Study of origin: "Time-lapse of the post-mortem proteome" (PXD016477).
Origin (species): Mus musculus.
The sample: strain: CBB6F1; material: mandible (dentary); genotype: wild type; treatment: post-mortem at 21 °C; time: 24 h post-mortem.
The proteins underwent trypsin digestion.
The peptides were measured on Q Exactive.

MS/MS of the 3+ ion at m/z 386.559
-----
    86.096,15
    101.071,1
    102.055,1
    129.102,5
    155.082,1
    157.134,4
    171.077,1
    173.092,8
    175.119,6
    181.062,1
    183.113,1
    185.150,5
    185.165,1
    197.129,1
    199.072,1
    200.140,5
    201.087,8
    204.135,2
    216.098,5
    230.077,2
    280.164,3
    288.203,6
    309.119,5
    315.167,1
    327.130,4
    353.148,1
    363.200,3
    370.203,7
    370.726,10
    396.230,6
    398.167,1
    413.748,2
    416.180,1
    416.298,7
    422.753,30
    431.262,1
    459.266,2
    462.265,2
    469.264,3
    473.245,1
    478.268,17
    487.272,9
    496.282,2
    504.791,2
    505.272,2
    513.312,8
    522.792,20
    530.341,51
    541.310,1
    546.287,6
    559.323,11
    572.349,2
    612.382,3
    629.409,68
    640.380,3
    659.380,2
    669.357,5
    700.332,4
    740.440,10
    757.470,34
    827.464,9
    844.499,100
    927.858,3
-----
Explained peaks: y1 +R at 175.119 | y2 +L at 288.203 | y3 +K at 416.298 | y4 +N at 530.341 | y5 +V at 629.409 | y6 +Q at 757.470 | y7 +S at 844.499 | y7^2+ at 422.753 | y8^2+ +E at 487.272 | y9^2+ +A at 522.792 | y3-17^2+ at 200.140 | y4-17 at 513.312 | y5-17 at 612.382 | y6-17 at 740.440 | y6-17^2+ at 370.726 | y7-18^2+ at 413.748 | y8-18^2+ at 478.268 | a2 at 157.134 | AE-28 internal at 173.092 | AE internal at 201.087 | SQ internal at 216.098 | SQV internal at 315.167 | AESQ internal at 416.180 | immonium L/I at 86.096 | immonium Q at 101.071 | immonium E at 102.055
Proposed sequence: IAESQVNKLR
Certainty: 0.99
Alternatives: none found
PTMs: none
Molecular formula: C49H88N16O16
Theoretical neutral mass: 1156.6564 Da
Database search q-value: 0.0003
Peptide ends: one end was not made by the enzyme